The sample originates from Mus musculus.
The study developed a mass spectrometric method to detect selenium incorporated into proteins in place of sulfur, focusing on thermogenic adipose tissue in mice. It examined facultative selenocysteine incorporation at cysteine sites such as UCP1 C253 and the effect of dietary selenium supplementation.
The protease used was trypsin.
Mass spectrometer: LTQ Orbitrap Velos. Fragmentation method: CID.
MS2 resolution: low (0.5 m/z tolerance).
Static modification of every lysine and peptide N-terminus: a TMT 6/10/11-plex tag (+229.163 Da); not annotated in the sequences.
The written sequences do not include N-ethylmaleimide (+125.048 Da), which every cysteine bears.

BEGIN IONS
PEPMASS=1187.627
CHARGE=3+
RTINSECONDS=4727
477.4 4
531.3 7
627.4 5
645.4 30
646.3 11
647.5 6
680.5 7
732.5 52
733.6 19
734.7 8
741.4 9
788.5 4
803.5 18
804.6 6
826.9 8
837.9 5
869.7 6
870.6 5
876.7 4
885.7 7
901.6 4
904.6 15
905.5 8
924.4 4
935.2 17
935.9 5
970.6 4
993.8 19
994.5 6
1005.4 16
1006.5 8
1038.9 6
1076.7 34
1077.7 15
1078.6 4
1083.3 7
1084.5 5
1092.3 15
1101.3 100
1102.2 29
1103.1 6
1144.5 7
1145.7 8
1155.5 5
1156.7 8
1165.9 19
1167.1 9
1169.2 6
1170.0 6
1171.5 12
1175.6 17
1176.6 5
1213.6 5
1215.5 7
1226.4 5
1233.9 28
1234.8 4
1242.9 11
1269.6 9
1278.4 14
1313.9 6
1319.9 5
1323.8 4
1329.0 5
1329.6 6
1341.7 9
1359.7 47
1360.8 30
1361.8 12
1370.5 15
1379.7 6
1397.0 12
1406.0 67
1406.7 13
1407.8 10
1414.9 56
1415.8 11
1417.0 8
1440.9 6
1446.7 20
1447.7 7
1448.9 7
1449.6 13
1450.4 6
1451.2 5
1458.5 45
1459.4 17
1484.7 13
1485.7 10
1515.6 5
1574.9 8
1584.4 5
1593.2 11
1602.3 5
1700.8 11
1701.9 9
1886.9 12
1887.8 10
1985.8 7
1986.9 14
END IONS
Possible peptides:
  LSTPLQTNCTASESVVQSPSVATTASPATK isolated at M+1 (0.35)
  LSTPLQTN(deam)CTASESVVQSPSVATTASPATK (0.20)
  LSTPLQTNCTASESVVQ(deam)SPSVATTASPATK (0.15)
Identified fragments (first sequence): 477.4: y(2); 627.4: y(4)-H2O; 645.4: y(4); 646.3: y(4) M+1; 680.5: y(12)++; 732.5: y(5); 733.6: y(5) M+1; 741.4: b(5); 803.5: y(6); 804.6: y(6) M+1; 869.7: b(6); 904.6: y(7); 905.5: y(7) M+1; 935.2: b(15)-H2O++; 970.6: b(7); 993.8: b(16)++; 1005.4: y(8); 1006.5: y(8) M+1; 1076.7: y(9); 1077.7: y(9) M+1; 1084.5: b(8); 1101.3: b(18)++; 1175.6: y(10); 1176.6: y(10) M+1; 1242.9: b(21)++; 1278.4: b(22)++; 1341.7: y(12)-H2O; 1359.7: y(12); 1360.8: y(12) M+1; 1406.0: b(25)-H2O++; 1414.9: b(25)++; 1446.7: y(13); 1447.7: y(13) M+1; 1458.5: b(26)++; 1484.7: b(11); 1485.7: b(11) M+1; 1574.9: y(14); 1593.2: b(29)++; 1700.8: b(13); 1701.9: b(13) M+1; 1886.9: b(15); 1887.8: b(15) M+1; 1985.8: b(16)